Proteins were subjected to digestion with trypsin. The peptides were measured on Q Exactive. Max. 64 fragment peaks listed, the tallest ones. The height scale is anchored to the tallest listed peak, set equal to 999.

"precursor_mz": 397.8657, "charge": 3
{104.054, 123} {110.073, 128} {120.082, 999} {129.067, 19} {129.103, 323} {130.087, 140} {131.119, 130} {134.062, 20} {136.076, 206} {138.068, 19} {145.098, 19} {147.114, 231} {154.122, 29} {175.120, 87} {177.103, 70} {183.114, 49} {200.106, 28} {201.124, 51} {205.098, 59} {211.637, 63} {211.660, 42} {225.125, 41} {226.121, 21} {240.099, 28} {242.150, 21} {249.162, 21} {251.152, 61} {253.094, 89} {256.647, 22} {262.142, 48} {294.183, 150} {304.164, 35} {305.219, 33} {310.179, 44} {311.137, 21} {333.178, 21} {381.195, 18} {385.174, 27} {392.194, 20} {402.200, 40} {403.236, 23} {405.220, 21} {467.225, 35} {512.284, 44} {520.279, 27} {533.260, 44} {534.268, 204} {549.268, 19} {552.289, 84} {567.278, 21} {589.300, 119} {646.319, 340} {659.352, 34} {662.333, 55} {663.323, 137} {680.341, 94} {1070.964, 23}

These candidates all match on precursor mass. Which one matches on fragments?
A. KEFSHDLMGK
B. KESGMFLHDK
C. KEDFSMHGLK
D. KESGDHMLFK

Candidate B: KESGMFLHDK.

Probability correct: 99%
Ions assigned: y1 147.114; y2 262.142; y3²⁺ 200.106; y4 512.284; y4²⁺ 256.647; y5 659.352; b4 402.200; y1-H2O 129.103; y1-NH3 130.087; y3-H2O 381.195; b4-NH3 385.174; precursor-NH3³⁺ 392.194; immonium M 104.054; immonium H 110.073; immonium F 120.082